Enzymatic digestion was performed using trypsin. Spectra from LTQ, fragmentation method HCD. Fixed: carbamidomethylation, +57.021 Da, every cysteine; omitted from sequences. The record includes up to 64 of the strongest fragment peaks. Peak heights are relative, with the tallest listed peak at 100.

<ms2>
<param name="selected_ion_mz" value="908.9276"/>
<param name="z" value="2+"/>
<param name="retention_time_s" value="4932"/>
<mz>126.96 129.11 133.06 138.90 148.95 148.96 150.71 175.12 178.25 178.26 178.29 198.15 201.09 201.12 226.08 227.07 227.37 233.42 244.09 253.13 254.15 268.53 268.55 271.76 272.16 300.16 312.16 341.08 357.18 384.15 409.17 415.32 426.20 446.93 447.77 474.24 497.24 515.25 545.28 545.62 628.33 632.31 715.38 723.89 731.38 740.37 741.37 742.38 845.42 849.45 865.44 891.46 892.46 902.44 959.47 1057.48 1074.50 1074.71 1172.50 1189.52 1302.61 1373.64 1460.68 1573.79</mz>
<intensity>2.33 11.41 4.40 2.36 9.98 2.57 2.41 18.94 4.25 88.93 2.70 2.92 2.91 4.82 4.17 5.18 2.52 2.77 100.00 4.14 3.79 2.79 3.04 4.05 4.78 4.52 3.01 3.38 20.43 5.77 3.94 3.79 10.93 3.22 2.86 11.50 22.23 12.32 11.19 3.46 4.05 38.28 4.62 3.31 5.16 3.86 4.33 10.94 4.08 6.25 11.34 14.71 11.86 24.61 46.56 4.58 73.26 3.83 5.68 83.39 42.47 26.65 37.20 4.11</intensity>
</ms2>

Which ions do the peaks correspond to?
175.12 (y(1)) | 201.12 (int. IS) | 226.08 (b(2)-18) | 227.07 (b(2)-17) | 244.09 (b(2)) | 254.15 (int. ISA-18) | 272.16 (int. ISA) | 300.16 (int. ALD) | 357.18 (b(3)) | 426.20 (b(4)-18) | 474.24 (y(4)) | 497.24 (b(5)-18) | 515.25 (b(5)) | 545.28 (y(5)) | 628.33 (b(6)) | 632.31 (y(6)) | 731.38 (y(7)) | 845.42 (y(8)) | 902.44 (y(9)) | 959.47 (y(10)) | 1057.48 (y(11)-17) | 1074.50 (y(11)) | 1172.50 (y(12)-17) | 1189.52 (y(12)) | 1302.61 (y(13)) | 1373.64 (y(14)) | 1460.68 (y(15))

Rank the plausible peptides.
#1 DQISALDN[Deamidated]GGNVSANGQR - 99%

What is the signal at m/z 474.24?
m/z 474.24 is labelled y(4), which refers to the last 4 residues (NGQR), charge 1+.

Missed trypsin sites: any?
No site was missed.

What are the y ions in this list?
y1, y4, y5, y6, y7, y8, y9, y10, y11, y12, y13, y14 and y15.